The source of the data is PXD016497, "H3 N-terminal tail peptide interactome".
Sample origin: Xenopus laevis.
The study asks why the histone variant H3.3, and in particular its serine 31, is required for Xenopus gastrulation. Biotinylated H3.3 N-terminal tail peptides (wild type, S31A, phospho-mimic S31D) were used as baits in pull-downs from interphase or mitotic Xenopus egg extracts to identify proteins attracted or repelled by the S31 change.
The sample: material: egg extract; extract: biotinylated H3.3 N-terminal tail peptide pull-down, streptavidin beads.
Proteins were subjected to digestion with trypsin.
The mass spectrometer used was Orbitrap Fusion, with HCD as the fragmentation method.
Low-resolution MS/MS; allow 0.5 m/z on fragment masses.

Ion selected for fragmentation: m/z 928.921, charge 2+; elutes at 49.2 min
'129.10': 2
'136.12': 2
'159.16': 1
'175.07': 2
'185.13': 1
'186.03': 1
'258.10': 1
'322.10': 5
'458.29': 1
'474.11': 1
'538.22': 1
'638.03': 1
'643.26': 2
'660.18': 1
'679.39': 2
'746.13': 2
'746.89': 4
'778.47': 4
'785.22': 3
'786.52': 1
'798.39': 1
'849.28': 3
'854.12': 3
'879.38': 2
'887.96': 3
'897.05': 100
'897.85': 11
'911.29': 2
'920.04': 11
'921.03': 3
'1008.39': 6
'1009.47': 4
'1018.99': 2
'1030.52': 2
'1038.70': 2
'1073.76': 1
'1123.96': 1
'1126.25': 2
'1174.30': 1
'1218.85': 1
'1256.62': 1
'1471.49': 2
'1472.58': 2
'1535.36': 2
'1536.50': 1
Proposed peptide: SVDRM[Oxidation]EDEELVSEFR (fairly high, 90%)
Share of listed intensity explained: 18% | Cleavages seen: 6 of 14 | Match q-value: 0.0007 | Source protein: acetyl-CoA carboxylase (LOC108715603, A0A1L8HZX3) | Residues: 1397-1411 | Organism: Xenopus laevis | Measured neutral mass: 1855.827 Da
Interpreted peaks:
- prec-H2O^2+, 920.04
- y8, 1008.39
- y2, 322.10
- y12^2+, 778.47
- y8 iso1, 1009.47
- b7, 849.28
- y7, 879.38
- y1, 175.07
- y4, 538.22